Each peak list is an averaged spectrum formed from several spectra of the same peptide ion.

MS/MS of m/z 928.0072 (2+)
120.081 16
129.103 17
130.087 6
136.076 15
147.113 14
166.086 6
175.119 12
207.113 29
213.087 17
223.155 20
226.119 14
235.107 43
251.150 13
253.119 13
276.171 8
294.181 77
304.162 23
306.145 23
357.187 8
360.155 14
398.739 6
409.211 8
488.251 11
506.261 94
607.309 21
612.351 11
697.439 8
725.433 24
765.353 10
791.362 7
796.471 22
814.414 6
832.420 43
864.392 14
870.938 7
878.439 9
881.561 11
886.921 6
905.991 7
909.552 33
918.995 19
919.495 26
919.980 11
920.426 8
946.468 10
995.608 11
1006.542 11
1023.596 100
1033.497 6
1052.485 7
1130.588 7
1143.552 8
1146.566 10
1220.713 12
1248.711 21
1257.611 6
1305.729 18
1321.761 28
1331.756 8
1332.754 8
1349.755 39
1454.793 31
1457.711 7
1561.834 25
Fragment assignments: b10 = 1023.596, y4 = 506.261, y2 = 294.181, y7 = 832.420, b13 = 1349.755, b9 = 909.552, a13 = 1321.761, precursor-NH3++ = 919.495, b15 = 1561.834, b7 = 725.433, b8 = 796.471, y5 = 607.309, b12 = 1248.711, precursor-H2O++ = 918.995, internal PD = 213.087, y1-H2O = 129.103, immonium F = 120.081, y1 = 147.113, internal PDF = 360.155, internal PQ = 226.119, a12 = 1220.713, b6 = 612.351, y4-H2O = 488.251, a10 = 995.608, a9 = 881.561, y8 = 946.468, y3 = 409.211, b13-H2O M+1 = 1332.754, b13-H2O = 1331.756, b3 = 357.187, a7 = 697.439, y2-H2O = 276.171, y10 = 1130.588, b8++ = 398.739, y1-NH3 = 130.087
Likeliest peptide: RAEIAAIALNPQTPDFK, probability 99%
Modifications: none
Monoisotopic mass: 1853.9999 Da
Bond coverage: 11 of 16
Stretches of unproven order: R1-E3, I4-A6, P11-Q12

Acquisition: The sample is from Escherichia coli. MS/MS fragmentation: HCD.